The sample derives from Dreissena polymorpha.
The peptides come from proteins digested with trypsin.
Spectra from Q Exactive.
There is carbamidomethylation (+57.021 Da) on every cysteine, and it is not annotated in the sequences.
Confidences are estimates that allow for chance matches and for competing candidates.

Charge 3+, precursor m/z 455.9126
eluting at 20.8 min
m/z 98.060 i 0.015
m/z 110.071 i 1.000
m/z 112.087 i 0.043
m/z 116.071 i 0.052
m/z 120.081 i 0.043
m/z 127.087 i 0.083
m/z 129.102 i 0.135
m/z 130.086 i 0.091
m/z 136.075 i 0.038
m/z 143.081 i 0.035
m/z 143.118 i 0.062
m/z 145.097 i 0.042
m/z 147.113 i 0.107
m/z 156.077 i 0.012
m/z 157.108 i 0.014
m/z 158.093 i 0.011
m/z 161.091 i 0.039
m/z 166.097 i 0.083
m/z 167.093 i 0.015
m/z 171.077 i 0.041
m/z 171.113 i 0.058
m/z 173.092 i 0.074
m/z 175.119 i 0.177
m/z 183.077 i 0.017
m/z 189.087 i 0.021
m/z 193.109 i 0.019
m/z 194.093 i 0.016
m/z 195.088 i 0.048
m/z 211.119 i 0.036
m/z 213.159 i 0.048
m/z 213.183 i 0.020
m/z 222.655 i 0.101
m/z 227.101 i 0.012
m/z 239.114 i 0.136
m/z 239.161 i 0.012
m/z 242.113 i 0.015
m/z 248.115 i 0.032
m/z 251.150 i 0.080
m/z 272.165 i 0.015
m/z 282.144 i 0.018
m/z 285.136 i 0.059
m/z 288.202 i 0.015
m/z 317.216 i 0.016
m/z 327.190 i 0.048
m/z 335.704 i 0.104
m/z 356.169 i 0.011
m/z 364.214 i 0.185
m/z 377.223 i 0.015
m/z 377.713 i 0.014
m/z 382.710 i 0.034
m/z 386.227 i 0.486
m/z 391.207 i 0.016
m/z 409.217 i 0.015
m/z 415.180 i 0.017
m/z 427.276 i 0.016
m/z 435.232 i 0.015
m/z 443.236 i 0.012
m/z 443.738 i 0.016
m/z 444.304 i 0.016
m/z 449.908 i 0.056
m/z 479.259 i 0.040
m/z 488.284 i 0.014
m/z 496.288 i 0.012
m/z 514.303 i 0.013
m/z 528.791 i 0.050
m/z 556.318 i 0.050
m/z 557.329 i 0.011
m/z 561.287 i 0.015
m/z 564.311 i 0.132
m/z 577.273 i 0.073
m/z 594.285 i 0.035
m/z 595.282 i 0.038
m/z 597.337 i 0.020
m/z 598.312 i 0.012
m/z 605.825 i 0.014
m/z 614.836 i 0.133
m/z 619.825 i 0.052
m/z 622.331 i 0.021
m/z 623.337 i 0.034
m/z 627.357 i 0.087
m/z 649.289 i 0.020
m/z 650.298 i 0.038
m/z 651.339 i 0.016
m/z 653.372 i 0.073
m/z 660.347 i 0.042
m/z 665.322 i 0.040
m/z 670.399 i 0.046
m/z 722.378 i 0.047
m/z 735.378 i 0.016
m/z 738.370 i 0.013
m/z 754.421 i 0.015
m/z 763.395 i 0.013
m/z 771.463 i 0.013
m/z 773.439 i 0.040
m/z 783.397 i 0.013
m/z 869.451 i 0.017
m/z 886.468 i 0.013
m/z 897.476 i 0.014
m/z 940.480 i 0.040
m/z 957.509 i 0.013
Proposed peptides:
- HTAVADTPEIRR, 99%
Modified residues: none | Bonds covered: 9 of 11 | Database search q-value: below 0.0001 | Precursor neutral mass: 1364.716 Da | Order taken from the database: P8-E9, I10-R11
Annotation: [(175.119, "y1"), (444.304, "y3"), (222.655, "y3^2"), (670.399, "y5"), (335.704, "y5^2"), (386.227, "y6^2"), (886.468, "y7"), (443.738, "y7^2"), (957.509, "y8"), (479.259, "y8^2"), (528.791, "y9^2"), (564.311, "y10^2"), (614.836, "y11^2"), (239.114, "b2"), (409.217, "b4"), (595.282, "b6"), (157.108, "y1-18"), (158.093, "y1-17"), (427.276, "y3-17"), (556.318, "y4-17"), (653.372, "y5-17"), (327.190, "y5-17^2"), (754.421, "y6-17"), (377.223, "y6-18^2"), (377.713, "y6-17^2"), (869.451, "y7-17"), (940.480, "y8-17"), (605.825, "y11-18^2"), (391.207, "b4-18"), (577.273, "b6-18"), (211.119, "a2"), (449.908, "prec-18^3"), (143.118, "internal AV-28"), (145.097, "internal TA-28"), (171.113, "internal AV"), (173.092, "internal TA"), (227.101, "internal PE"), (496.288, "internal PEIR"), (110.071, "imm. H"), (112.087, "imm. R-17")]
Probably mixed in: HLVEDAVK, 2+, precursor 455.75. Ions: y1 147.113, b2 251.150, y3 317.216, y5 561.287, b5 594.285, b6 665.322, y7 773.439